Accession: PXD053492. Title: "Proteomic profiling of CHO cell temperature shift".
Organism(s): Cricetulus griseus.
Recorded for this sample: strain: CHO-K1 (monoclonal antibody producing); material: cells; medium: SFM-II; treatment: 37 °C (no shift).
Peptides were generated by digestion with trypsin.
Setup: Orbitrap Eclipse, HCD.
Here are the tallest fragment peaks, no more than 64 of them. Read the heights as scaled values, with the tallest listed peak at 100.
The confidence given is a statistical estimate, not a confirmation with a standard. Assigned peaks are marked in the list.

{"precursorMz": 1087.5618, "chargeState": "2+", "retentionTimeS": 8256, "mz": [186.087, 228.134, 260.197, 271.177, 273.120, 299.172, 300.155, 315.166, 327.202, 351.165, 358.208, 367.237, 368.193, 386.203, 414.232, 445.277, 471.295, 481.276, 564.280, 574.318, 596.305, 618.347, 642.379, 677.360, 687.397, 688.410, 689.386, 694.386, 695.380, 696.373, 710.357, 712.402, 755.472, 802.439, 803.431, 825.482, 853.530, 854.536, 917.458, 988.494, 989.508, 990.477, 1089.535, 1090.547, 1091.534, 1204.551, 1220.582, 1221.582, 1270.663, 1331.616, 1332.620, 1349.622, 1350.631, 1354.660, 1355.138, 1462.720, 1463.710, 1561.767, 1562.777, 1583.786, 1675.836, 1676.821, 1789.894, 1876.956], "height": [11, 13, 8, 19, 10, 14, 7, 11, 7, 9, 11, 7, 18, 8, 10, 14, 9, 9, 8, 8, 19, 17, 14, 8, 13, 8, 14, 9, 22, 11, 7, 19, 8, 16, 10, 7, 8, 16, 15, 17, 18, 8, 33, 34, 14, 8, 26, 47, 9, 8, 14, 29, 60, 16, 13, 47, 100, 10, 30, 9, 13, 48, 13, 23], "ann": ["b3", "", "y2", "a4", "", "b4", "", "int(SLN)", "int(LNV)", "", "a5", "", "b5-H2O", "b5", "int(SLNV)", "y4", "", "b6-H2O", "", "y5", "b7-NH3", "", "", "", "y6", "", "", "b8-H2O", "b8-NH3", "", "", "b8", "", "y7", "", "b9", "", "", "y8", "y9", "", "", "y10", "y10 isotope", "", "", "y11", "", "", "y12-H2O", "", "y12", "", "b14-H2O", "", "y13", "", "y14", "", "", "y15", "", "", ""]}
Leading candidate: GAGISLNVLEMTADDLENALK
Estimated confidence: very likely, 90%
Elemental formula: C92H156N24O34S | Calculated monoisotopic mass: 2173.0936 Da | Error: +7.1 ppm | Share of listed intensity explained: 46% | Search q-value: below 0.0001 | From protein: UDP-glucuronosyltransferase (LOC100755423, G3IET7) | Organism: Cricetulus griseus | Observed mass: 2173.109 Da | Order not fixed by the main ion series: G1-G3, N18-A19, L20-K21